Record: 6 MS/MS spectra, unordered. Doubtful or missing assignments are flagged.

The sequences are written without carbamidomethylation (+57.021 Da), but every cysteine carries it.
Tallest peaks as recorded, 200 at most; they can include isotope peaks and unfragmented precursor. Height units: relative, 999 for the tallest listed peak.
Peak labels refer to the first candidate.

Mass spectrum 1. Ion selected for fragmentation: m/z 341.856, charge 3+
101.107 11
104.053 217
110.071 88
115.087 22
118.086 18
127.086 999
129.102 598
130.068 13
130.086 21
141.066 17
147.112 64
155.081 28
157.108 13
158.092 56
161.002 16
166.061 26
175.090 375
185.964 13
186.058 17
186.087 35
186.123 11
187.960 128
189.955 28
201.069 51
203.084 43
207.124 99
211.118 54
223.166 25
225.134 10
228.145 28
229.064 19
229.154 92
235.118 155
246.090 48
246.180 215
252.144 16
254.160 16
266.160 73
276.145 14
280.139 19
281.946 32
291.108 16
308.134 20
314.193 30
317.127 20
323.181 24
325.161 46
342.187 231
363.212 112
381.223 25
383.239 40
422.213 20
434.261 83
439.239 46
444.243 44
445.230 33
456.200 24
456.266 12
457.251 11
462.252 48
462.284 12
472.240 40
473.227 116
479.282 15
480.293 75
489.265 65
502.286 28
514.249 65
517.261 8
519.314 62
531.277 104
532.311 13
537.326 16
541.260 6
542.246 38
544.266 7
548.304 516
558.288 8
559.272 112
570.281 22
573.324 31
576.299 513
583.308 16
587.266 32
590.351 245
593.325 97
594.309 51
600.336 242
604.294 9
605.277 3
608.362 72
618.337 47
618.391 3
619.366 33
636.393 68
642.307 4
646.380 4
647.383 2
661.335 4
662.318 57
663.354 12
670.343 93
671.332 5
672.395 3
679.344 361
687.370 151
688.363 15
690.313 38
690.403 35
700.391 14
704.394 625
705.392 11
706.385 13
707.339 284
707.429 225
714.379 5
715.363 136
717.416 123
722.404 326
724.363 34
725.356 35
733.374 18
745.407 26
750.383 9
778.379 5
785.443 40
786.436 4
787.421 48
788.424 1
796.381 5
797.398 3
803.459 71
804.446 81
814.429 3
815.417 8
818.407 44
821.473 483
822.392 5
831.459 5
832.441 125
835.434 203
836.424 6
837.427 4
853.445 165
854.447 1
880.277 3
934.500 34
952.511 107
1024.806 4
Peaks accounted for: 101.107 -> imm(K) | 104.053 -> imm(M) | 110.071 -> imm(H) | 118.086 -> y1 | 175.090 -> a2 | 203.084 -> b2 | 229.154 -> y2-17 | 246.180 -> y2 | 317.127 -> b3 | 342.187 -> int(NAR) | 363.212 -> int(PHK) | 383.239 -> y3 | 439.239 -> int(NARP) | 445.230 -> b8-17^2+ | 462.284 -> y4-18 | 473.227 -> int(MNAR) | 480.293 -> y4 | 519.314 -> int(RPHK) | 544.266 -> b5 | 619.366 -> y5-17 | 636.393 -> y5 | 690.403 -> y6-17 | 707.429 -> y6 | 750.383 -> a7 | 778.379 -> b7 | 804.446 -> y7-17 | 821.473 -> y7 | 952.511 -> y8
Best hit: AMNARPHKV (0.99)
Modifications: none; Elemental formula: C43H74N16O11S

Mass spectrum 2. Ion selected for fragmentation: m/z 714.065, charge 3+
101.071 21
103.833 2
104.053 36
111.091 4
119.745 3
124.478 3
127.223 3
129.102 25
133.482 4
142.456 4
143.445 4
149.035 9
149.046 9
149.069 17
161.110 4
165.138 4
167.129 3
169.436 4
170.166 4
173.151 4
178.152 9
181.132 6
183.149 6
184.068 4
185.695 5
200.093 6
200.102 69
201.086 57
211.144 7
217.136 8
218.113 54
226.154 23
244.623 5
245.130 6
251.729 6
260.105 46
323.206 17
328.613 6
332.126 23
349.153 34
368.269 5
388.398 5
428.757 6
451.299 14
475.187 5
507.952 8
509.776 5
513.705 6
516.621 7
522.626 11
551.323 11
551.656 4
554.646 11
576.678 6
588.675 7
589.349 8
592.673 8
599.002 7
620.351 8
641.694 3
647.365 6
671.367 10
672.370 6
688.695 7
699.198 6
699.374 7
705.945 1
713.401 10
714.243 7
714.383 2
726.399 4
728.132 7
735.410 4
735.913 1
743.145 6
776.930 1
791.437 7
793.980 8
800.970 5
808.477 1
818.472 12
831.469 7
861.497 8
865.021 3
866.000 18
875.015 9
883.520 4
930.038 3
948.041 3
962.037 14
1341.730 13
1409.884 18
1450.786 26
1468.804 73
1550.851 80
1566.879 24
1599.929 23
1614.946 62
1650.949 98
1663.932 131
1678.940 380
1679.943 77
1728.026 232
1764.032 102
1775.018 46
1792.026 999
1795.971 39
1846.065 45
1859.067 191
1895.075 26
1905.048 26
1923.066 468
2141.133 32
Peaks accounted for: 101.071 -> imm(Q) | 104.053 -> imm(M) | 183.149 -> int(PL-28) | 200.102 -> y2-18 | 201.086 -> y2-17 | 211.144 -> int(PL) | 217.136 -> int(LM-28) | 218.113 -> y2 | 226.154 -> b2 | 245.130 -> int(LM) | 260.105 -> int(MQ) | 323.206 -> b3 | 332.126 -> y3-17 | 349.153 -> y3 | 451.299 -> b4 | 671.367 -> y18^3+ | 726.399 -> b13-17^2+ | 831.469 -> b15-17^2+ | 962.037 -> b17^2+ | 1450.786 -> b13-18 | 1468.804 -> b13 | 1614.946 -> b15-64 | 1650.949 -> a15 | 1678.940 -> b15 | 1679.943 -> b15 isotope | 1728.026 -> b16-64 | 1764.032 -> a16 | 1792.026 -> b16 | 1859.067 -> b17-64 | 1895.075 -> a17 | 1905.048 -> b17-18 | 1923.066 -> b17
Best hit: KPPKPVSKMRM(ox)ATPLLMQA (0.45) / KPPKPVSKM(ox)RMATPLLMQA (0.40)
The peaks do not settle the modification site.
Source protein: HLA class II histocompatibility antigen gamma chain (CD74, P04233)

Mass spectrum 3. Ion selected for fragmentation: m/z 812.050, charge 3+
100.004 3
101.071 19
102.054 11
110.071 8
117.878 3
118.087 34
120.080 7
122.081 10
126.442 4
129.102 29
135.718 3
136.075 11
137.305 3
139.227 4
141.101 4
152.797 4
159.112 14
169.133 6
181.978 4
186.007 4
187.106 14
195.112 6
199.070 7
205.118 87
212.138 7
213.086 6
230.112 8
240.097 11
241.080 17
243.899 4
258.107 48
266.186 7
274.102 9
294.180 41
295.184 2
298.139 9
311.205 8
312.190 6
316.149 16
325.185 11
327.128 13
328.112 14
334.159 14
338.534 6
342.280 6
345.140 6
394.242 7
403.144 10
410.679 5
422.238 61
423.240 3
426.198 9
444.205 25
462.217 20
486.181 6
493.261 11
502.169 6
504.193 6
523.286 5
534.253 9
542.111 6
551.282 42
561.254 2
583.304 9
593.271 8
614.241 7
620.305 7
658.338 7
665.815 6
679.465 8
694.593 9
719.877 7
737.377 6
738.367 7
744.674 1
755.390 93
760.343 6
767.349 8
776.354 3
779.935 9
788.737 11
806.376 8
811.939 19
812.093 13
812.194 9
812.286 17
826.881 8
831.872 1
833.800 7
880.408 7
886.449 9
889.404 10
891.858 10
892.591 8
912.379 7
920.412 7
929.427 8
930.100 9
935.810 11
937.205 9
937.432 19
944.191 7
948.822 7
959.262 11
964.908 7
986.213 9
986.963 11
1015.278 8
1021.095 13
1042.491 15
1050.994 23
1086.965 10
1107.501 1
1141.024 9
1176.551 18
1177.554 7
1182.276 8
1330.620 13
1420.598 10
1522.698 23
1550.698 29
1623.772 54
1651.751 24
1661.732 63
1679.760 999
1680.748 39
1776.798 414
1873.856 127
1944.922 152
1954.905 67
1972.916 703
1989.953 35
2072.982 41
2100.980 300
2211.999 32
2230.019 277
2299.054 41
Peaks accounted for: 101.071 -> imm(Q) | 102.054 -> imm(E) | 118.087 -> y1 | 136.075 -> imm(Y) | 187.106 -> y2-18 | 195.112 -> int(PP) | 205.118 -> y2 | 230.112 -> int(TGA) | 240.097 -> int(QE-18) | 258.107 -> int(QE) | 274.102 -> b3 | 294.180 -> int(PPV) | 295.184 -> int(PPV) isotope | 316.149 -> y3-18 | 325.185 -> int(PVQ) | 327.128 -> int(QES-18) | 334.159 -> y3 | 345.140 -> int(QES) | 403.144 -> b4 | 422.238 -> int(PPVQ) | 423.240 -> int(PPVQ) isotope | 444.205 -> y4-18 | 462.217 -> y4 | 486.181 -> b5-18 | 504.193 -> b5 | 551.282 -> int(PPVQE) | 614.241 -> b7-18 | 658.338 -> y6 | 665.815 -> b13^2+ | 737.377 -> y7-18 | 738.367 -> y7-17 | 755.390 -> y7 | 760.343 -> b8 | 767.349 -> b15-17^2+ | 806.376 -> p-17^3+ | 831.872 -> b16-17^2+ | 937.432 -> b18^2+ | 986.963 -> b19^2+ | 1042.491 -> b20-17^2+ | 1050.994 -> b20^2+ | 1330.620 -> b13 | 1550.698 -> b15 | 1651.751 -> a16 | 1661.732 -> b16-18 | 1679.760 -> b16 | 1776.798 -> b17 | 1873.856 -> b18 | 1944.922 -> a19 | 1954.905 -> b19-18 | 1972.916 -> b19 | 2072.982 -> a20 | 2100.980 -> b20 | 2211.999 -> b21-18 | 2230.019 -> b21 | 2299.054 -> b22-18
Best hit: TGDETGAKVERADGYEPPVQESV (0.90)
Modifications: none; Elemental formula: C102H160N28O41; Source protein: Small ribosomal subunit protein eS1 (RPS3A, P61247)

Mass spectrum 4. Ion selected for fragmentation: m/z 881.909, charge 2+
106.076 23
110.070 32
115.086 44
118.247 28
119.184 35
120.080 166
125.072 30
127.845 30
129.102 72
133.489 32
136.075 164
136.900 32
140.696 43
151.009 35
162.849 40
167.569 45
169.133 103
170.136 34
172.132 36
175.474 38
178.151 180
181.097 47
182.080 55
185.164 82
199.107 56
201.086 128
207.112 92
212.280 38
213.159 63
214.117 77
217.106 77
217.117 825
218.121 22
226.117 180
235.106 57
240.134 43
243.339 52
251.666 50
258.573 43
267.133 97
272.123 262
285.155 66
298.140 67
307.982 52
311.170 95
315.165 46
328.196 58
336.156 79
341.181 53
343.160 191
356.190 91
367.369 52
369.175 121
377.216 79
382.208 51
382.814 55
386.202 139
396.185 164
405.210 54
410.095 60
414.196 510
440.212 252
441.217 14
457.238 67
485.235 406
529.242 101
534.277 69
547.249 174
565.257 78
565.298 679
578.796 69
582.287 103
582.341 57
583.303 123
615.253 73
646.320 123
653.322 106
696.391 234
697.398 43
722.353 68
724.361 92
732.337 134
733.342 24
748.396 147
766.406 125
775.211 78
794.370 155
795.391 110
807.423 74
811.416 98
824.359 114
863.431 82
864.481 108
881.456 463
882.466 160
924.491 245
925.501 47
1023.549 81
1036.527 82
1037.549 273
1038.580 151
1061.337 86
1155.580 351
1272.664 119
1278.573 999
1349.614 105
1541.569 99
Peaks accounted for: 120.080 -> imm(F) | 201.086 -> b2 | 214.117 -> int(AAA) | 240.134 -> int(AAP) | 267.133 -> y2 | 272.123 -> b3 | 285.155 -> int(AAAA) | 311.170 -> int(AAAP) | 315.165 -> a4 | 336.156 -> y3-18 | 343.160 -> b4 | 386.202 -> a5 | 396.185 -> b5-18 | 414.196 -> b5 | 457.238 -> a6 | 485.235 -> b6 | 582.287 -> b7 | 653.322 -> b8 | 724.361 -> b9 | 795.391 -> b10 | 824.359 -> y7 | 1278.573 -> y13 | 1349.614 -> y14
Best hit: AEAAAAPAAASGPNQMSFT (0.99)
Modifications: none; Elemental formula: C74H115N21O27S; Source protein: ATP synthase F(1) complex subunit delta, mitochondrial (ATP5F1D, P30049)

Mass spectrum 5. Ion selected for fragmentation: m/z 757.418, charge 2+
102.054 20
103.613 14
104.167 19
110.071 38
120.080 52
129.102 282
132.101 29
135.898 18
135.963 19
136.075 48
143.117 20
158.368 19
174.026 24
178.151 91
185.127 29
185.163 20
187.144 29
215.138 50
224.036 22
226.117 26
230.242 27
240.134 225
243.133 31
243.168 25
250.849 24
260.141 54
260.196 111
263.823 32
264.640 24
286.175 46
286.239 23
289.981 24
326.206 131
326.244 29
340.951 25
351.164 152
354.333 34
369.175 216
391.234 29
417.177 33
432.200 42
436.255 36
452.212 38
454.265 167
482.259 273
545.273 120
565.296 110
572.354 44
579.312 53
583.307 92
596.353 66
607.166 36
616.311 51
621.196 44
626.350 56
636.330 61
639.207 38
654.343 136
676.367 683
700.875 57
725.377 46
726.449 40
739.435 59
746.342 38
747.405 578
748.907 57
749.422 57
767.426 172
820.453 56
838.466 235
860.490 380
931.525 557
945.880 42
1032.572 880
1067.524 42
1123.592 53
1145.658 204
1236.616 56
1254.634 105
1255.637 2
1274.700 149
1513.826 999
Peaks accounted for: 102.054 -> imm(E) | 132.101 -> y1 | 185.127 -> int(AL) | 187.144 -> int(IT-28) | 215.138 -> int(IT) | 240.134 -> b2 | 243.133 -> int(EI) | 243.168 -> y2-17 | 260.141 -> int(MK) | 260.196 -> y2 | 286.175 -> int(ITA) | 351.164 -> b3-18 | 369.175 -> b3 | 391.234 -> y3 | 417.177 -> int(PSTM) | 454.265 -> a4 | 482.259 -> b4 | 545.273 -> int(PSTMK) | 565.296 -> b5-18 | 579.312 -> y5 | 583.307 -> b5 | 626.350 -> a6 | 636.330 -> b6-18 | 654.343 -> b6 | 676.367 -> y6 | 739.435 -> a7 | 747.405 -> y7 | 748.907 -> p-17^2+ | 749.422 -> b7-18 | 767.426 -> b7 | 820.453 -> b8-18 | 838.466 -> b8 | 860.490 -> y8 | 931.525 -> y9 | 1032.572 -> y10 | 1123.592 -> b11 | 1145.658 -> y11 | 1236.616 -> b12-18 | 1254.634 -> b12 | 1255.637 -> b12 isotope | 1274.700 -> y12 | 1513.826 -> p
Best hit: (pyro)-QKEITALAPSTMKI (0.99)
Modifications: cyclisation to pyroglutamate on the N-terminus; Elemental formula: C67H116N16O21S

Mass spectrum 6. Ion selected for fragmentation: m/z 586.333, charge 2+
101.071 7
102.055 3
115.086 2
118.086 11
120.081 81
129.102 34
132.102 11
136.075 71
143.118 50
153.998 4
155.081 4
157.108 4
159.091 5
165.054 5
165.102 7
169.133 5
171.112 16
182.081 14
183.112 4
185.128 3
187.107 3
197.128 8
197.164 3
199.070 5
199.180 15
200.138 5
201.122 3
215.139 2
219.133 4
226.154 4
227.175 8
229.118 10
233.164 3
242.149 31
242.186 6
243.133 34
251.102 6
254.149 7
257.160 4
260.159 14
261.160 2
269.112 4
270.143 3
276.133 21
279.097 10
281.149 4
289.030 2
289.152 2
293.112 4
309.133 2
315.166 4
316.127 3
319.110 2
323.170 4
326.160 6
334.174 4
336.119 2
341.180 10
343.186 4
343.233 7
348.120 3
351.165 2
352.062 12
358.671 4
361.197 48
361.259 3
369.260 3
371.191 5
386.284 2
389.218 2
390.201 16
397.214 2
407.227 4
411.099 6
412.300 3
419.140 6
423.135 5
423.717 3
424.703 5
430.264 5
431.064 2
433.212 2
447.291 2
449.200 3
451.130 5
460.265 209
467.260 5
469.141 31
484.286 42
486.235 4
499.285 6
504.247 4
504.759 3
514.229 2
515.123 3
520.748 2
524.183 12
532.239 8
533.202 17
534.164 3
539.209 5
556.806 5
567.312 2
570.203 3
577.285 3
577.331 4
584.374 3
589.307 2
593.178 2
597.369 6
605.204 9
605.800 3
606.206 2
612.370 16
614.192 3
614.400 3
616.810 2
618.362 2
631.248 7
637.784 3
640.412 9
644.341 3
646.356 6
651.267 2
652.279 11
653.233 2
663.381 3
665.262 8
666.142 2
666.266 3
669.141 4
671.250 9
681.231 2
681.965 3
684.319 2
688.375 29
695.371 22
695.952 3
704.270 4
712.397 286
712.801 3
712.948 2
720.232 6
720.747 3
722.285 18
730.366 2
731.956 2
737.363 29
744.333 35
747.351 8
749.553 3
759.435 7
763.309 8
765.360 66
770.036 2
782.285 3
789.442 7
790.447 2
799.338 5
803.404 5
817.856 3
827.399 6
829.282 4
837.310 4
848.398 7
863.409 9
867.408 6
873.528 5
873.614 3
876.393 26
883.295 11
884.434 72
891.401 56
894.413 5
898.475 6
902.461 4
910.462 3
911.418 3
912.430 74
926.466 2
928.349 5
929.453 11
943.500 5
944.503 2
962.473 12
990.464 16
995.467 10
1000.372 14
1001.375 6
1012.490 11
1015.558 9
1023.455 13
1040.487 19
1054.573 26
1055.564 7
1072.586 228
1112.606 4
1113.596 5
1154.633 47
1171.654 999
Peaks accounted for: 118.086 -> y1 | 159.091 -> imm(W) | 257.160 -> y2-17 | 369.260 -> b3 | 460.265 -> y3 | 467.260 -> b4-17 | 484.286 -> b4 | 577.331 -> p-18^2+ | 597.369 -> b5 | 688.375 -> y5 | 695.371 -> b6-17 | 712.397 -> b6 | 803.404 -> y6 | 898.475 -> b7 | 1015.558 -> y8 | 1054.573 -> b8 | 1171.654 -> p
Best hit: RLVDLDWRV (0.90)
Modifications: none; Elemental formula: C53H86N16O14; Source protein: COMM domain-containing protein 9 (COMMD9, Q9P000)

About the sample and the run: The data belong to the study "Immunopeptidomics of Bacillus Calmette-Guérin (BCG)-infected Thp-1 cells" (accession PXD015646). Note that the peptides were measured with no protease digestion. Measured on Orbitrap Fusion Lumos.